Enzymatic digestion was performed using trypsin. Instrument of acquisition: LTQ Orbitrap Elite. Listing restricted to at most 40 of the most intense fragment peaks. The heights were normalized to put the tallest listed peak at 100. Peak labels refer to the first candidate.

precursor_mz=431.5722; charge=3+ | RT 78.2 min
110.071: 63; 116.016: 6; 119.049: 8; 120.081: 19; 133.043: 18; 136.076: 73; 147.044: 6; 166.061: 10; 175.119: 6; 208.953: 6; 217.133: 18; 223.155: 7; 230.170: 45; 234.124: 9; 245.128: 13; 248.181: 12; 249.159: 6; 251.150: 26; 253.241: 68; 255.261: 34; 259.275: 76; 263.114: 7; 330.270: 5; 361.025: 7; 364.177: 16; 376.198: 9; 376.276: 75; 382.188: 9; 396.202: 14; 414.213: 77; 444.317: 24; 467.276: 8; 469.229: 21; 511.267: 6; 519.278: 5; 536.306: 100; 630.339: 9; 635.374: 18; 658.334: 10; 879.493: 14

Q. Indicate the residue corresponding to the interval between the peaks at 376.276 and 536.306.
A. With a residue mass of 160.031, cysteine (C) with carbamidomethylation matches the gap of 160.030.

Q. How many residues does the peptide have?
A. It has 8 residues.

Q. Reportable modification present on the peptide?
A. Modified: yes (carbamidomethylation on C7 and a TMT 6/10/11-plex tag on K8).

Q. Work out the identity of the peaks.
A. 376.28 (y1+); 536.31 (y2+); 635.37 (y3+); 879.49 (y5+); 414.21 (b3+); 511.27 (b4+); 658.33 (b5+); 519.28 (y2-NH3+); 396.20 (b3-H2O+); 249.16 (a2+); 630.34 (a5+); 217.13 (internal PF-CO); 223.16 (internal LH-CO); 245.13 (internal PF); 251.15 (internal LH); 382.19 (internal HPF); 110.07 (imm. H); 120.08 (imm. F); 133.04 (imm. C(cam)); 136.08 (imm. Y); 230.17 (whole tag)

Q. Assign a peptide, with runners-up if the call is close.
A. YLHPFVC[Carbamidomethyl]K[TMT6plex] [99%]